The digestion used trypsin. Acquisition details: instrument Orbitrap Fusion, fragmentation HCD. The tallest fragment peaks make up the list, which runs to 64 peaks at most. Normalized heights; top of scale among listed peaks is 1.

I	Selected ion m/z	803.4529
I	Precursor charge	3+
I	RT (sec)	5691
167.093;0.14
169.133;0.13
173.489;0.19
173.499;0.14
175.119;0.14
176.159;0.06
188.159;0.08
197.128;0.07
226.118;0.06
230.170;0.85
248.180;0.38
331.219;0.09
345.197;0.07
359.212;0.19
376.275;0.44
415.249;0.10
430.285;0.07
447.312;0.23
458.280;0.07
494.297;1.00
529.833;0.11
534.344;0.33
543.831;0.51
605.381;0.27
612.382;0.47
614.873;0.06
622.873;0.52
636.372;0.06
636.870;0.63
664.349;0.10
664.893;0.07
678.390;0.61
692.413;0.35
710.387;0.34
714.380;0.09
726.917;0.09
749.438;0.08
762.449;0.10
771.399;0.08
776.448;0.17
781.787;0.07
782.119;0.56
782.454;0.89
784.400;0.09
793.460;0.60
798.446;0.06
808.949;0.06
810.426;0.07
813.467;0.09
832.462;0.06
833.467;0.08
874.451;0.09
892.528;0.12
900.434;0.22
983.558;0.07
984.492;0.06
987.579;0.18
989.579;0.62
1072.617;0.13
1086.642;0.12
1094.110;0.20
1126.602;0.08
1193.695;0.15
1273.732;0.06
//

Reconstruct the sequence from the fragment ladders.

The uncharged mass of the precursor at m/z 803.4529 (3+) is 2407.337 Da.

y fragments, read from the C-terminus, starting with one water and one proton (19.018):
y1 376.275: +357.257 = K(+229.16)
y2 447.312: +71.037 = A
y3 534.344: +87.032 = S
y4 605.381: +71.037 = A
y5 692.413: +87.032 = S
y6 793.460: +101.047 = T
y7 892.528: +99.068 = V
y8 989.579: +97.051 = P
Beyond the last y ion, up to the whole peptide (MH+): 1418.77 = a gap, not read here

b ions in order from the N-terminus, measured from a proton (1.007):
b1 359.212: +358.205 = E with the terminal +229.16
b2 458.280: +99.068 = V
b 987.579: +529.299 = a gap, not read here

Between the cleavages of b 987.579 and y 989.579, by the precursor mass: 432.19 = a gap, not read here

Result: [TMT6plex]-EV[529.299][432.19]PVTSASAK[TMT6plex], incomplete where a mass is shown.

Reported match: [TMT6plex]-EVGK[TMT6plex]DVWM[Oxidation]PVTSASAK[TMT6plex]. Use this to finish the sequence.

- GK[TMT6plex]D: calculated 529.306, observed 529.299
- VWM[Oxidation]: calculated 432.183, observed 432.19
Calculated mass 2407.339 Da; observed 2407.337 Da.

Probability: 99%
Interpreted peaks:
internal-PV-CO	169.133
internal-PV	197.128
intact tag	230.170
a1	331.219
b1	359.212
y1	376.275
a2	430.285
y2	447.312
b2	458.280
b5(2+)	494.297
y3	534.344
b6(2+)	543.831
y4	605.381
b7(2+)	636.870
y5	692.413
b8(2+)	710.387
parent-CH4SO(3+)	782.119
parent-CH4SO(3+) M+1	782.454
y6	793.460
y7	892.528
b5	987.579
y8	989.579
y9-CH4SO	1072.617